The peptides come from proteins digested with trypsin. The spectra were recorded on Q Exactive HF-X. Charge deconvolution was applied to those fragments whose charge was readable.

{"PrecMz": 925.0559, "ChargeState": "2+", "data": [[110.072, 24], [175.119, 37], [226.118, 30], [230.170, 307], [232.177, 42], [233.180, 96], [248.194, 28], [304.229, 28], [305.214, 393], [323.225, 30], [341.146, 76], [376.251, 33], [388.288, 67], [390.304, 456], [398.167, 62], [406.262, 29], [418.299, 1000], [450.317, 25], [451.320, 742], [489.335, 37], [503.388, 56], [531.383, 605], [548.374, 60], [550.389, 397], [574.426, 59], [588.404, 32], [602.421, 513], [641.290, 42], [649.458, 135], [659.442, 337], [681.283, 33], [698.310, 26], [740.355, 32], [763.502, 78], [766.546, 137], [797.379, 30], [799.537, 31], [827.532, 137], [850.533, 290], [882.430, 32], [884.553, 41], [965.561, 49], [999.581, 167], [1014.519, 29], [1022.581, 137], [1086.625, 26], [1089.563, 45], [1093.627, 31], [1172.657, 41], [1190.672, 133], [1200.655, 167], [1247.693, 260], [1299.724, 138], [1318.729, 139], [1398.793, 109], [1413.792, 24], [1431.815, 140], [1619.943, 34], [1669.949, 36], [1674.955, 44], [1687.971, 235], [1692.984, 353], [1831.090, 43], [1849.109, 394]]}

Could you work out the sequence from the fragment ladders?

Since the precursor at m/z 925.0559 has charge 2+, its neutral mass is 1848.097 Da.

The y series goes from the C-terminus, and its starting value is water plus a proton (19.018):
y1 451.320: +432.302 = K(+304.21)
y2 550.389: +99.069 = V
y3 649.458: +99.069 = V
y4 763.502: +114.044 = N
y5 850.533: +87.031 = S
y6 965.561: +115.028 = D
y7 1022.581: +57.020 = G
y8 1093.627: +71.046 = A
y9 1190.672: +97.045 = P
y10 1247.693: +57.021 = G
y11 1318.729: +71.036 = A
y12 1431.815: +113.086 = L/I
Intact peptide (MH+) less the final y ion: 417.29 = L/I with the terminal +304.21

b fragments, read from the N-terminus, starting with one proton (1.007):
b1 418.299: +417.292 = L/I with the terminal +304.21
b2 531.383: +113.084 = L/I
b3 602.421: +71.038 = A
b4 659.442: +57.021 = G
b6 827.532: +168.090 = a mass that would fit A + P
b7 884.553: +57.021 = G
b8 999.581: +115.028 = D
b10 1200.655: +201.074 = a mass that would fit N + S
b11 1299.724: +99.069 = V
b12 1398.793: +99.069 = V
Last b -> MH+ - H2O (whole peptide): 432.30 = K(+304.21)

Result: (tmtpro)-ILAGPAGDSNVVK(tmtpro), 1848.097 Da (calculated). Caveat: nothing in these steps tells L from I.

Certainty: 0.99
Matched peaks:
  451.320 y1
  550.389 y2
  649.458 y3
  763.502 y4
  850.533 y5
  965.561 y6
  1022.581 y7
  1093.627 y8
  1190.672 y9
  1247.693 y10
  1318.729 y11
  1431.815 y12
  418.299 b1
  531.383 b2
  602.421 b3
  659.442 b4
  827.532 b6
  884.553 b7
  999.581 b8
  1200.655 b10
  1299.724 b11
  1398.793 b12
  1172.657 y9-H2O
  1413.792 y12-H2O
  390.304 a1
  503.388 a2
  574.426 a3
  799.537 a6
  1849.109 prec
  226.118 AGP internal
  341.146 PAGD internal
  305.214 whole tag